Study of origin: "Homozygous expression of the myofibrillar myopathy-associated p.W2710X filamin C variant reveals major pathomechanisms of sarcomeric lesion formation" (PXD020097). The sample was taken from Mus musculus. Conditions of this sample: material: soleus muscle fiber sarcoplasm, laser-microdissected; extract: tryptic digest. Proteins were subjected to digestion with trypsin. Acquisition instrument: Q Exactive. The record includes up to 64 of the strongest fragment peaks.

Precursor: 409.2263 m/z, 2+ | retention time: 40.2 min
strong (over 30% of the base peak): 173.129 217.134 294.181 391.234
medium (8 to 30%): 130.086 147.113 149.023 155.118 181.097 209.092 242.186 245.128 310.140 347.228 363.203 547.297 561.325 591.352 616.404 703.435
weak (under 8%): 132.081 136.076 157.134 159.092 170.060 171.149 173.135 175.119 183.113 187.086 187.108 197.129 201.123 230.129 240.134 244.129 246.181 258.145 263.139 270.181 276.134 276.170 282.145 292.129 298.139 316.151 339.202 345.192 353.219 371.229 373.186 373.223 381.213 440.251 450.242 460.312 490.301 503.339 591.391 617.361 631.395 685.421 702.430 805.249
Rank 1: EPTVPFK (prob. 0.98)
Modified residues: none
Formula: C39H60N8O11
Calculated monoisotopic mass: 816.4382 Da
Mass error: -0.1 ppm
Matched intensity: 39%
Bond coverage: 5 of 6
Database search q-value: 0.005
From protein: Obscurin (Obscn, A2AAJ9)
Residues: 328-334
Organism: Mus musculus
Observed mass: 816.438 Da
Annotation: 147.113 -> y1 +K, 294.181 -> y2 +F, 391.234 -> y3 +P, 490.301 -> y4 +V, 591.352 -> y5 +T, 130.086 -> y1-NH3, 276.170 -> y2-H2O, 373.223 -> y3-H2O, 209.092 -> b2-H2O, 310.140 -> b3-H2O